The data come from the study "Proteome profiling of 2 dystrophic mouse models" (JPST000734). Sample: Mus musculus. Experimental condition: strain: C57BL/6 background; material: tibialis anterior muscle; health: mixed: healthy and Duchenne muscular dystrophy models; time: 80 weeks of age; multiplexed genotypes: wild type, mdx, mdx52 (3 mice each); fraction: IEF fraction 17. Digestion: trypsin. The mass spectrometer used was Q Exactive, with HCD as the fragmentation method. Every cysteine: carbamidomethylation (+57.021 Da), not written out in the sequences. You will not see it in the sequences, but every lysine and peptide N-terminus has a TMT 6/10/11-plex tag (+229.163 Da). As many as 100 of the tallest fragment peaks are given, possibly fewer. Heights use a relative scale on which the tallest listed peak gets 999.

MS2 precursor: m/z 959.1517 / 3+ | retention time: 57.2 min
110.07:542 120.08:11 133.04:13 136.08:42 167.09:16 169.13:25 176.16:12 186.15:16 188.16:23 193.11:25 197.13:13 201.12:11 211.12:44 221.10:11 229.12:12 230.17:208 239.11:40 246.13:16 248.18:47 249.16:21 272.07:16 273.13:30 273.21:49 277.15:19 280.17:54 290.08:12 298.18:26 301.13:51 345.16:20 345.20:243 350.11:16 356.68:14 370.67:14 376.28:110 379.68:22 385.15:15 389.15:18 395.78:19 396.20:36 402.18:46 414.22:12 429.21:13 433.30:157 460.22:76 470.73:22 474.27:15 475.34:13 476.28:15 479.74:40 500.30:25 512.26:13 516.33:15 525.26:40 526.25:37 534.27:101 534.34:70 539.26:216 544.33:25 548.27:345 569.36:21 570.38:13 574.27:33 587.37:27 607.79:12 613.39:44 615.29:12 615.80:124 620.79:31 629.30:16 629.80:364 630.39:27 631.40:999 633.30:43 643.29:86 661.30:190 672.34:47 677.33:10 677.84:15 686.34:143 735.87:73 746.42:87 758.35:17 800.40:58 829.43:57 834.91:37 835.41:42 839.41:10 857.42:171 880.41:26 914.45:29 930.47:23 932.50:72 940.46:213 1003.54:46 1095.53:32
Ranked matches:
* N(+0.98)DGGSPVTHYIVECLAWDPTGK (very high, 99%)
PTMs: deamidation on N1 | Calculated monoisotopic mass: 2874.4264 Da | Precursor mass error: +2.4 ppm | Matched intensity: 82% | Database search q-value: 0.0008 | Taxon: Mus musculus | Residues the ladder does not order: T8-H9
Annotation: H immonium (110.07); C(cam) immonium (133.04); Y immonium (136.08); internal PV-CO (169.13); internal PV (197.13); internal VT (201.12); internal TH-CO (211.12); internal TH-H2O (221.10); internal VE (229.12); whole tag (230.17); internal TH (239.11); internal YI-CO (249.16); internal EC-H2O (272.07); internal HY-CO (273.13); internal YI (277.15); internal PVT-H2O (280.17); internal EC (290.08); internal PVT (298.18); internal HY (301.13); internal CLA (345.16); b(1) (345.20); y(1) (376.28); internal VEC (389.15); internal THY (402.18); internal HYI (414.22); y(2) (433.30); b(2) (460.22); y(3)-H2O (516.33); y(3) (534.34); b(9)-H2O²⁺ (539.26); b(9)²⁺ (548.27); b(4) (574.27); y(4)-H2O (613.39); b(10)-H2O²⁺ (620.79); b(10)²⁺ (629.80); y(4) (631.40); a(5) (633.30); b(5)-H2O (643.29); b(5) (661.30); b(11)-H2O²⁺ (677.33); b(11)-H2O²⁺ isotope (677.84); b(11)²⁺ (686.34); b(12)²⁺ (735.87); y(5) (746.42); b(6) (758.35); b(13)²⁺ (800.40); a(7) (829.43); b(7)-H2O (839.41); b(7) (857.42); b(14)²⁺ (880.41); y(6) (932.50); b(8)-H2O (940.46); y(7) (1003.54); b(9) (1095.53)